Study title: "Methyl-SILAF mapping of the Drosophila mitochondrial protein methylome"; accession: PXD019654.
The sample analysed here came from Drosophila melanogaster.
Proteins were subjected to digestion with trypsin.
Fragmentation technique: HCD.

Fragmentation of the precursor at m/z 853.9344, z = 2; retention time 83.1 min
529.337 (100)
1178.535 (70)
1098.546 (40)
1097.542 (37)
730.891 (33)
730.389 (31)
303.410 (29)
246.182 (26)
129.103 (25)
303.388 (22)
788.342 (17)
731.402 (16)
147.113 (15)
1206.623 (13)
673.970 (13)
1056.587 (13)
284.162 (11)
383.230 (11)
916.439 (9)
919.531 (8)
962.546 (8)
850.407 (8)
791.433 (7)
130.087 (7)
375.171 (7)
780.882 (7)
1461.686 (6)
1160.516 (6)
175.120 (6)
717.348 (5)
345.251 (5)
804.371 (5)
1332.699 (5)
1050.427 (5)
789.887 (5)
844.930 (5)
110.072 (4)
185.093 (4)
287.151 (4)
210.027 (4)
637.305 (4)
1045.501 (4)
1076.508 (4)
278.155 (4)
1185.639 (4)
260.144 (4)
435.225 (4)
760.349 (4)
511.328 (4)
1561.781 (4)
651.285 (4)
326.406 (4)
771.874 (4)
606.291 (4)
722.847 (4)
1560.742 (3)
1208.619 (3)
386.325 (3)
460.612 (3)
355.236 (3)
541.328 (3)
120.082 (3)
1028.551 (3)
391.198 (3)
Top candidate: KMDFEHKFDPSVVK
Probability: 0.99
PTMs: none; Monoisotopic mass: 1705.8498 Da; Precursor error: +2.6 ppm; Bonds covered: 11 of 13; Source protein: Short/branched chain specific acyl-CoA dehydrogenase, mitochondrial (GH07925p, Q9VVU1); Species: Drosophila melanogaster; Measured neutral mass: 1705.854 Da; Order not shown by the fragments: F8-D9, P10-S11
What each peak is:
  529.337 y5
  1178.535 b9
  246.182 y2
  129.103 y1-18
  788.342 b6
  147.113 y1
  1056.587 y9
  284.162 int. PSV
  383.230 int. PSVV
  916.439 b7
  919.531 y8
  791.433 y7
  130.087 y1-17
  375.171 b3
  780.882 b13^2
  1461.686 b12
  1160.516 b9-18
  345.251 y3
  1332.699 y11
  789.887 y13^2
  844.930 precursor-18^2
  110.072 imm(H)
  185.093 int. PS
  1045.501 b8-18
  1185.639 y10
  260.144 b2
  760.349 a6
  511.328 y5-18
  651.285 b5
  771.874 b13-18^2
  120.082 imm(F)
  391.198 int. KFD